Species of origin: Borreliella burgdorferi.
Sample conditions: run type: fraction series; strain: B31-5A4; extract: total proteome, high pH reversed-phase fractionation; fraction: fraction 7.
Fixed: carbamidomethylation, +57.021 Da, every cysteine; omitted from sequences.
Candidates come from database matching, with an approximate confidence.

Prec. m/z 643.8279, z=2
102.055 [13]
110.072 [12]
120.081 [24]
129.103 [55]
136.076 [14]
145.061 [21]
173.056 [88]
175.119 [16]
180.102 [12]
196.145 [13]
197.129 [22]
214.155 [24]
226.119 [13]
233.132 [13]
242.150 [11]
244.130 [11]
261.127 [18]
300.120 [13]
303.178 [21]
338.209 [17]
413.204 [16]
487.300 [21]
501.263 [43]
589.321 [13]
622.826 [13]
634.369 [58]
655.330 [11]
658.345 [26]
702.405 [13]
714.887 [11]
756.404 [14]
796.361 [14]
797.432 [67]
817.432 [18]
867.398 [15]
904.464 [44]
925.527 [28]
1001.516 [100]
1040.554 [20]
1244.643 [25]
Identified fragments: 175.119 = y1 +R; 487.300 = y4 +QIA; 634.369 = y5 +F; 797.432 = y6 +Y; 925.527 = y7 +K; 1040.554 = y8 +D; 120.081 = imm F; 136.076 = imm Y
Best candidate: (+42.01)-GFDKYFQIAR 99%
Chemical formula: C61H87N15O16
Precursor mass error: -3.3 ppm
Cleavages seen: 6 of 9
Precursor neutral mass: 1285.641 Da